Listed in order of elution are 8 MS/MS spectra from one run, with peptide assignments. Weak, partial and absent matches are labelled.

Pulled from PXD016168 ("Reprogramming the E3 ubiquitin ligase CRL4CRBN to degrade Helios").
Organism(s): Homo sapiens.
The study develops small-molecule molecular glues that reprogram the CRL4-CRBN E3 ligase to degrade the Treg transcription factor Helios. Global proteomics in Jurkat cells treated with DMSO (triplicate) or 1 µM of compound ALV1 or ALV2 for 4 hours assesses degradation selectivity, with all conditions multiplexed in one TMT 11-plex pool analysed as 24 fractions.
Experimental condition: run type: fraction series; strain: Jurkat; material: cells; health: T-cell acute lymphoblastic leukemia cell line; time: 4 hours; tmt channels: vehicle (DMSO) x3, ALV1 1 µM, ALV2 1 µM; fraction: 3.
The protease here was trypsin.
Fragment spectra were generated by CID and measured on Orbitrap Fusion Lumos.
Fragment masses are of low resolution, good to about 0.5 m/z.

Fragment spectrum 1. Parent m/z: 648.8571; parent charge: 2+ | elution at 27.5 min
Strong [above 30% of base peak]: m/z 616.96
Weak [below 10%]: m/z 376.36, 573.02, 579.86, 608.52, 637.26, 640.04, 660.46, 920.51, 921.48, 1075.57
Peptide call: [+229.1629]-M[+15.9949]MENGIK[+229.1629] (moderate); [+229.1629]-M[+15.9949]AC[+57.0215]EALK[+229.1629] (very weak)
The fragments do not clearly separate these candidates.
Fragment matches, taking the likeliest candidate: 376.36 y1, 637.26 b3, 640.04 parent-H2O++, 660.46 y4, 920.51 y6, 921.48 b6

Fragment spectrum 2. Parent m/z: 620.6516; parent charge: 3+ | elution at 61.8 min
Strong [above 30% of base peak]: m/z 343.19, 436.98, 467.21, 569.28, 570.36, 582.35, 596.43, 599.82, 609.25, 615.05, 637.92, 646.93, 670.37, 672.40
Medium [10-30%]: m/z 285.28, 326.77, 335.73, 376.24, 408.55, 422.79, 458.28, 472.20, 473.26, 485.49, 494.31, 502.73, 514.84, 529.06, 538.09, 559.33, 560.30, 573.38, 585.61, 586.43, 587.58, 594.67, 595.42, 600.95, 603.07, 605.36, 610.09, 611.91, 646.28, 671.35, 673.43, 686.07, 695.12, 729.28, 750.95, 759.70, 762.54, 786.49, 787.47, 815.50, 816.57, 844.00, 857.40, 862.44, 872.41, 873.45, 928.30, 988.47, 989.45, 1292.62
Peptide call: unidentified

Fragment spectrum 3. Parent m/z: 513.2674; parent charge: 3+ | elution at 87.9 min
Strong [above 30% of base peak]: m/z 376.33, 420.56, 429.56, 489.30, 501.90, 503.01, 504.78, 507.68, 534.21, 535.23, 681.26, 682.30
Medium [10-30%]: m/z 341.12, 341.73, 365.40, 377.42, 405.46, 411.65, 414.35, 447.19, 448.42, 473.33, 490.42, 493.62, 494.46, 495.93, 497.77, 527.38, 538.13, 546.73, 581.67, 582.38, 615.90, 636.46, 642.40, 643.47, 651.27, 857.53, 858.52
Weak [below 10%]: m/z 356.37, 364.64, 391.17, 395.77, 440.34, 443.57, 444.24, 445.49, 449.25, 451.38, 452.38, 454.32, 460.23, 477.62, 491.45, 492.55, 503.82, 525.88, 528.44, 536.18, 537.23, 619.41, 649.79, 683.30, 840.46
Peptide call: [+229.1629]-ALLDSQFSYQH (very strong)
Precursor mass error: +1.8 ppm
Source protein: Eukaryotic translation initiation factor 3 subunit H (EIF3H, O15372)
Protein positions: 132-142
Species: Homo sapiens
Termini: one end was not made by the enzyme
Fragment matches: 341.12 y5++, 365.40 b5++, 405.46 y6++, 414.35 b2, 429.56 b6++, 447.19 y3, 527.38 b3, 528.44 b3 13C, 534.21 y4, 642.40 b4, 681.26 y5, 840.46 b6-NH3, 857.53 b6

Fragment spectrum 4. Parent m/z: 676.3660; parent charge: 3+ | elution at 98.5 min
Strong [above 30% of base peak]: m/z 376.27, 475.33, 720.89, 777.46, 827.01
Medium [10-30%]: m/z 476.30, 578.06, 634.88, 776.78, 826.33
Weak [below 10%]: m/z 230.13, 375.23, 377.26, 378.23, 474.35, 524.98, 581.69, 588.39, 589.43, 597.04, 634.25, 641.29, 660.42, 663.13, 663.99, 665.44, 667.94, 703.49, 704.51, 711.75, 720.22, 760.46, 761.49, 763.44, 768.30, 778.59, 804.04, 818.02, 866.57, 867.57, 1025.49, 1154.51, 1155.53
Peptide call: [+229.1629]-LEDLGDQ[+0.9840]RYAPYK[+229.1629] (very weak); [+229.1629]-PDFGAESIYGGFLLGVR (very weak)
Fragment matches, taking the likeliest candidate: 376.27 y1, 377.26 y1 13C, 578.06 y7++, 720.89 y10++, 826.33 b12++, 1155.53 y7

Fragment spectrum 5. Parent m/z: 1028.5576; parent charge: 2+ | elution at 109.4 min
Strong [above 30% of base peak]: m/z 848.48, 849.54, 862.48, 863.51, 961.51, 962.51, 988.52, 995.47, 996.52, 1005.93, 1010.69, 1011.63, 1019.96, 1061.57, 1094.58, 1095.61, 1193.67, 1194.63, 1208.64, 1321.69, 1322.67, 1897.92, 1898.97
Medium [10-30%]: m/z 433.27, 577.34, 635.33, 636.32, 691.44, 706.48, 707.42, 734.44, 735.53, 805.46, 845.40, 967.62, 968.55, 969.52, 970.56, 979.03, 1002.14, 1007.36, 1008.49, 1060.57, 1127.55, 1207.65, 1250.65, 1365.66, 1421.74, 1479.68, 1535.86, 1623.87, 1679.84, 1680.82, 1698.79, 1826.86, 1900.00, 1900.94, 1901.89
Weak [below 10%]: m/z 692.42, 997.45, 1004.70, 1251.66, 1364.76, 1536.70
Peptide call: [+229.1629]-FGSNVNFVVGNNGSGK[+229.1629] at M+1 (moderate); [+229.1629]-FGSNVN[+0.9840]FVVGNNGSGK[+229.1629] (very weak); [+229.1629]-FGSNVNFVVGNN[+0.9840]GSGK[+229.1629] (very weak)
The 1 Da shift has two readings: isotope or deamidation.
Source protein: Structural maintenance of chromosomes protein 6 (SMC6, Q96SB8)
Protein positions: 67-82
Species: Homo sapiens
Fragment matches, taking the likeliest candidate: 433.27 y2, 577.34 y4, 635.33 b4, 636.32 b4 13C, 691.44 y5, 706.48 a5, 734.44 b5, 735.53 b5 13C, 805.46 y6, 845.40 y7-NH3, 848.48 b6, 862.48 y7, 961.51 y8, 995.47 b7, 1060.57 y9, 1094.58 b8, 1193.67 b9, 1207.65 y10, 1250.65 b10, 1251.66 b10 13C, 1321.69 y11, 1364.76 b11, 1535.86 b13, 1536.70 b13 13C, 1679.84 b15, 1680.82 b15 13C

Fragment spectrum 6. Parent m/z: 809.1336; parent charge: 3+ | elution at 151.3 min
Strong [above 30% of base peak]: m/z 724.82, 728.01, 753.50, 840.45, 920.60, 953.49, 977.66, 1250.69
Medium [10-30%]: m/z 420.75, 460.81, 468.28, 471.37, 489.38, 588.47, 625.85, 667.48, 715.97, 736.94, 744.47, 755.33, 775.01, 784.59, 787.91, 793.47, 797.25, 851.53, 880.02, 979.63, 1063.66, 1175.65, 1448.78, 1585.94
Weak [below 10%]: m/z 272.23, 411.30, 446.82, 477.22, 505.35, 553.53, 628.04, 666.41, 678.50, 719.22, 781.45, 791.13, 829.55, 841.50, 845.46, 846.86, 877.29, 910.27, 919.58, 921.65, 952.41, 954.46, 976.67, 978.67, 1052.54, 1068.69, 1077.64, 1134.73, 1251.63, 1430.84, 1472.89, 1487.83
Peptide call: [+229.1629]-VAAPVGPVGPTPTVLPM[+15.9949]GAPVPR (very strong)
Precursor mass error: +1.0 ppm
Source protein: Splicing factor 3B subunit 2 (SF3B2, Q13435)
Protein positions: 223-245
Species: Homo sapiens
Fragment matches: 272.23 y2, 411.30 b7++, 420.75 y8++, 460.81 b8++, 468.28 y4, 471.37 b3, 477.22 y9++, 489.38 b9++, 588.47 b11++, 625.85 y12++, 628.04 b12-H2O++, 667.48 b5 or y13-H2O++, 678.50 b13-H2O++, 715.97 y14-H2O++, 724.82 y14++, 728.01 b14-H2O++, 736.94 b14++, 744.47 y15-H2O++, 753.50 y15++, 784.59 b15-H2O++, 793.47 b15++ or a7, 840.45 y8, 841.50 y8 13C, 851.53 y17++, 880.02 y18++, 920.60 b8, 921.65 b8 13C, 953.49 y9, 954.46 y9 13C, 977.66 b9, 978.67 b9 13C, 979.63 b19++, 1052.54 y10, 1068.69 b21-H2O++, 1077.64 b21++, 1175.65 b11, 1250.69 y12, 1251.63 y12 13C, 1430.84 y14-H2O, 1448.78 y14, 1472.89 b14, 1487.83 y15-H2O, 1585.94 b15

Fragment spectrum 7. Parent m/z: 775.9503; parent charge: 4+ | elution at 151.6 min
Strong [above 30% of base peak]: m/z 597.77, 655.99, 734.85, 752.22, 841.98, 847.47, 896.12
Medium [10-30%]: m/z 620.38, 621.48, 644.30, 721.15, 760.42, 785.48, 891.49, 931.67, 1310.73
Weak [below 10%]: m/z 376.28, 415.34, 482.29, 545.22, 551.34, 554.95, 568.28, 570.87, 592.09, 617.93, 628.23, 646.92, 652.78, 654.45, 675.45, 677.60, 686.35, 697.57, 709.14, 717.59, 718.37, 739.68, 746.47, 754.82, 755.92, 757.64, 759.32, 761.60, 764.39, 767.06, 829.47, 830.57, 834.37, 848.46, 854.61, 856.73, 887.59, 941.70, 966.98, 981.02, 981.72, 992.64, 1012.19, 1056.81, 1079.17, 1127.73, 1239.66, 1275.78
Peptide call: [+229.1629]-SLQTTSPPVVAPGNEN[+0.9840]GLAVPVPLRK[+229.1629] (strong); [+229.1629]-SLQTTSPPVVAPGN[+0.9840]ENGLAVPVPLRK[+229.1629] (very weak)
Positional isomers that this scan does not fully resolve.
Precursor mass error: +0.7 ppm
Source protein: Serine/threonine-protein kinase 10 (STK10, O94804)
Protein positions: 387-412
Species: Homo sapiens
Fragment matches, taking the likeliest candidate: 376.28 y1, 570.87 b9++, 597.77 y15+++, 620.38 b10++, 655.99 b11++, 752.22 y20+++, 760.42 b5, 761.60 b5 13C, 829.47 b6-H2O, 830.57 b6-H2O 13C, 847.47 b6 or y14++, 854.61 b15++, 891.49 y24+++, 896.12 y15++, 931.67 y16++ or b17-H2O++, 981.02 y17++, 1079.17 y19++, 1127.73 y20++, 1239.66 b10, 1310.73 b11

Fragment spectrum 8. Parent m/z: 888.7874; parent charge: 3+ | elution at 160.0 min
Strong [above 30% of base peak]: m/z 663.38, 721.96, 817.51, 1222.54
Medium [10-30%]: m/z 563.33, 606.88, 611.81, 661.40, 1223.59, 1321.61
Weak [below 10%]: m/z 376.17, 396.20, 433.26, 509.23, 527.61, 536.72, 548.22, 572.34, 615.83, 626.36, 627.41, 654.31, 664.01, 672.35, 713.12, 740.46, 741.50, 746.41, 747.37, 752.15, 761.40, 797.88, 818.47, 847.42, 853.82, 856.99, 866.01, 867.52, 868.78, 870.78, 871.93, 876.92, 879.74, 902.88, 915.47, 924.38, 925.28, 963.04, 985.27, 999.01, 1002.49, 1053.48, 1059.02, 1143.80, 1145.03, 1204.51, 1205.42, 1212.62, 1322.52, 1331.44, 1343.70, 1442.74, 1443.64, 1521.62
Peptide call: [+229.1629]-SVTASAAPGTASLVPDYWIDGSNR (strong)
Precursor mass error: +0.4 ppm
Source protein: Calcium/calmodulin-dependent protein kinase type IV (CAMK4, Q16566)
Protein positions: 16-39
Species: Homo sapiens
Termini: one end was not made by the enzyme
Fragment matches: 376.17 y3, 433.26 y4, 548.22 y5, 563.33 y9++, 606.88 b12-H2O++, 611.81 y10++, 615.83 b12++, 661.40 y6, 663.38 b13-H2O++, 672.35 b13++, 721.96 b14++, 746.41 b6, 817.51 b7, 818.47 b7 13C, 924.38 y17++, 1002.49 b18++, 1059.02 b19++, 1145.03 b21++, 1204.51 y10-H2O, 1205.42 y10-H2O 13C, 1212.62 b12-H2O, 1222.54 y10, 1223.59 y10 13C, 1321.61 y11, 1322.52 y11 13C, 1343.70 b13, 1442.74 b14, 1443.64 b14 13C